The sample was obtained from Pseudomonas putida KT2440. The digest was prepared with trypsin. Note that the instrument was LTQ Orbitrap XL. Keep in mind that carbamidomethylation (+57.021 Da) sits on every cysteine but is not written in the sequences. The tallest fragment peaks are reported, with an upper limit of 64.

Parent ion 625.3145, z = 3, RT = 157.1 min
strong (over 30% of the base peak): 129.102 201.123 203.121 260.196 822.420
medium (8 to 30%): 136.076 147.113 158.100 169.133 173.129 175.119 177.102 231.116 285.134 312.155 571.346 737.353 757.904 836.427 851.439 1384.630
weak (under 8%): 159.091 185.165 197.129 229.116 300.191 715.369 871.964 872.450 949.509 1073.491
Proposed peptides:
1) MVEMLN(deam)RGEELPVDLK 0.80
Neutral mass: 1872.922 Da
Labelled peaks: [(203.121, "a(2)+"), (129.102, "y(1)-H2O+"), (822.420, "y(14)++"), (201.123, "int(VE-CO)"), (260.196, "y(2)+"), (147.113, "y(1)+"), (571.346, "y(5)+"), (312.155, "int(PVD)"), (169.133, "int(PV-CO)"), (231.116, "b(2)+"), (757.904, "y(13)++"), (197.129, "int(PV)"), (229.116, "int(VE)"), (871.964, "y(15)++")]